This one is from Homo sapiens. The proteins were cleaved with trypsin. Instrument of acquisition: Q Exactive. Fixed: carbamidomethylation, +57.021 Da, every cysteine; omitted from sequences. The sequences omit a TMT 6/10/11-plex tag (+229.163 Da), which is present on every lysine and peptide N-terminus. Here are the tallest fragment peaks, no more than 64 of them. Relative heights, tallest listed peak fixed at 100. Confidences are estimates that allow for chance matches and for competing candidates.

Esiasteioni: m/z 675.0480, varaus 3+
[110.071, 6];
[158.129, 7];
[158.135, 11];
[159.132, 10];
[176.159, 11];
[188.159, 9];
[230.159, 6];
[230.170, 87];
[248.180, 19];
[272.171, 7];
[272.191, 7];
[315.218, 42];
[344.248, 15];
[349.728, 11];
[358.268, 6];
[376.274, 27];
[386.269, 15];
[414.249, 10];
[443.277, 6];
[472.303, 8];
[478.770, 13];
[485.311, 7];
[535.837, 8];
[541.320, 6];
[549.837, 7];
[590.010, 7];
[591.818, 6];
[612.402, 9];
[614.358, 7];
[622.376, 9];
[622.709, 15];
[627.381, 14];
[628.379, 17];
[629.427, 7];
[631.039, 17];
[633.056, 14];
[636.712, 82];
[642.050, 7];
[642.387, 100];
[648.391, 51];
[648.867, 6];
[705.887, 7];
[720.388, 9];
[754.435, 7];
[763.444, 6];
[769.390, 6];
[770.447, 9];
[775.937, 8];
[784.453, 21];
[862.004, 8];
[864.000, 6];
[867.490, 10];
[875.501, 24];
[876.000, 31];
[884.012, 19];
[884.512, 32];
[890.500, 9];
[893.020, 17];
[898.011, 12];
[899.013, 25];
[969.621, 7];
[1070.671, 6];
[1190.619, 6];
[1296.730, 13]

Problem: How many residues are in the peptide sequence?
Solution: The peptide is 10 residues long.

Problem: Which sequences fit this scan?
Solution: RKPEEES(ph)PRK
Conf.: 0.99
Also possible: none close

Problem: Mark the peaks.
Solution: 642.39 = precursor-H3PO4+++, 230.17 = whole tag, 315.22 = y3++, 376.27 = y1, 386.27 = b1, 478.77 = y6-H3PO4++, 1296.73 = b7-H3PO4, 349.73 = y4-H3PO4++, 414.25 = y5-H3PO4++, 770.45 = y9-H3PO4++, 612.40 = y3-NH3, 969.62 = b4, 629.43 = y3, 485.31 = b4++, 549.84 = b5++, 614.36 = b6++, 591.82 = y8-H3PO4++, 648.87 = b7-H3PO4++, 541.32 = b5-NH3++